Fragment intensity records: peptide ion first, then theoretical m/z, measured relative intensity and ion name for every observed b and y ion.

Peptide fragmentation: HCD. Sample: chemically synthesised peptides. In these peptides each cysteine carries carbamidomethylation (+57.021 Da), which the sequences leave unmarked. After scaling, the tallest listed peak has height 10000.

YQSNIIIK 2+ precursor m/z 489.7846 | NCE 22
147.113		1317 <y1>,
260.197		939 <y2>,
292.129		7773 <b2>,
373.281		528 <y3>,
379.161		267 <b3>,
408.253		974 <y7++>,
486.365		155 <y4>,
493.204		69 <b4>,
600.408		428 <y5>,
606.288		246 <b5>,
687.440		10000 <y6>,
719.372		256 <b6>,
815.499		1121 <y7>,
832.456		188 <b7>

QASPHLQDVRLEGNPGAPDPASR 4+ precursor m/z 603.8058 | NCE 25
200.103		157 <b2>,
215.624		362 <y4++>,
321.664		10000 <y6++>,
357.182		844 <y7++>,
430.241		5396 <y4>,
434.220		1440 <y9++>,
515.930		731 <b14+++>,
545.268		773 <y5>,
567.289		4185 <b16+++>,
590.968		457 <b17+++>,
631.326		177 <y18+++>,
634.331		116 <b6>,
642.321		9951 <y6>,
709.363		258 <y20+++>,
713.358		779 <y7>,
716.371		155 <b13++>,
738.373		601 <y21+++>,
762.052		243 <y22+++>,
762.389		379 <b7>,
768.400		133 <y15++>,
770.379		359 <y8>,
773.392		3215 <b14++>,
821.918		127 <b15++>,
850.429		2849 <b16++>,
867.432		165 <y9>,
885.948		4348 <b17++>

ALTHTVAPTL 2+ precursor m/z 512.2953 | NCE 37
132.102		5508 <y1>,
185.128		1287 <b2>,
233.150		3284 <y2>,
286.176		370 <b3>,
330.202		4153 <y3>,
347.698		116 <b7++>,
396.224		351 <b8++>,
401.239		370 <y4>,
423.235		2507 <b4>,
524.283		6475 <b5>,
623.351		5010 <b6>,
694.388		10000 <b7>,
738.414		73 <y7>,
791.441		157 <b8>,
892.489		182 <b9>

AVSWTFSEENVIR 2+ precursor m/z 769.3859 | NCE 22
171.113		2443 <b2>,
175.119		1664 <y1>,
258.145		1719 <b3>,
288.203		1797 <y2>,
387.271		444 <y3>,
444.224		858 <b4>,
497.254		82 <y8++>,
501.314		1287 <y4>,
545.272		2225 <b5>,
547.777		647 <y9++>,
630.357		1820 <y5>,
640.817		2642 <y10++>,
684.333		4553 <y11++>,
692.340		881 <b6>,
733.867		317 <y12++>,
759.400		2612 <y6>,
779.372		298 <b7>,
846.432		7480 <y7>,
908.415		270 <b8>,
993.500		8999 <y8>,
1037.457		269 <b9>,
1094.548		10000 <y9>,
1151.500		147 <b10>,
1250.569		560 <b11>,
1280.627		1412 <y10>,
1363.653		359 <b12>,
1367.659		3076 <y11>

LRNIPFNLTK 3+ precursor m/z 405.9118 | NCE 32
147.113		1172 <y1>,
192.621		194 <b3++>,
248.160		2913 <y2>,
249.163		567 <b4++>,
270.192		1735 <b2>,
297.690		523 <b5++>,
360.208		1187 <y6++>,
361.245		1281 <y3>,
371.224		141 <b6++>,
384.235		10000 <b3>,
428.245		52 <b7++>,
475.287		2637 <y4>,
497.319		7021 <b4>,
551.822		49 <y9++>,
622.356		2771 <y5>,
719.409		3062 <y6>,
741.441		368 <b6>,
855.484		248 <b7>

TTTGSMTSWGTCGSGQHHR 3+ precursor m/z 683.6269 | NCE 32
175.119		2395 <y1>,
203.103		6934 <b2>,
312.178		6372 <y2>,
449.237		2964 <y3>,
469.704		1278 <y8++>,
520.228		1835 <y9++>,
548.739		3606 <y10++>,
577.295		778 <y4>,
634.317		2371 <y5>,
641.778		5195 <y11++>,
685.294		7070 <y12++>,
721.349		1091 <y6>,
735.818		6118 <y13++>,
778.370		5195 <y7>,
801.338		3257 <y14++>,
844.854		4170 <y15++>,
873.365		7192 <y16++>,
923.889		9062 <y17++>,
938.401		5757 <y8>,
974.413		977 <y18++>,
1039.449		2974 <y9>,
1096.470		10000 <y10>,
1282.549		3269 <y11>,
1369.581		3059 <y12>,
1470.629		1545 <y13>

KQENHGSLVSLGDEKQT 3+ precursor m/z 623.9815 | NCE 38
120.066		1369 <y1>,
248.124		1657 <y2>,
257.161		1105 <b2>,
310.648		1376 <y5++>,
319.156		2708 <b5++>,
339.159		1797 <y6++>,
347.667		3895 <b6++>,
376.219		2221 <y3>,
386.203		1615 <b3>,
391.183		10000 <b7++>,
395.701		157 <y7++>,
439.217		1818 <y8++>,
447.725		3750 <b8++>,
488.751		392 <y9++>,
497.259		1194 <b9++>,
500.246		623 <b4>,
505.262		825 <y4>,
540.775		999 <b10++>,
545.293		82 <y10++>,
588.809		117 <y11++>,
597.317		128 <b11++>,
620.289		1186 <y5>,
625.828		107 <b12++>,
637.305		1153 <b5>,
677.310		1692 <y6>,
683.341		247 <b13++>,
694.327		433 <b6>,
781.359		1489 <b7>,
790.394		388 <y7>,
877.426		1578 <y8>,
894.443		1439 <b8>,
976.495		402 <y9>,
993.511		693 <b9>,
1080.543		284 <b10>,
1193.627		80 <b11>

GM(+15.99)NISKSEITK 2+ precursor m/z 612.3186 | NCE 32
147.113		5669 <y1>,
205.064		3696 <b2>,
248.160		4722 <y2>,
319.107		5449 <b3>,
361.245		1285 <y3>,
432.191		1758 <b4>,
432.200		1758 <b8++>,
510.290		2410 <y9++>,
577.319		3594 <y5>,
705.414		1647 <y6>,
792.446		10000 <y7>,
863.393		2903 <b8>,
905.530		2245 <y8>,
976.477		2008 <b9>,
1019.573		4170 <y9>,
1077.525		967 <b10>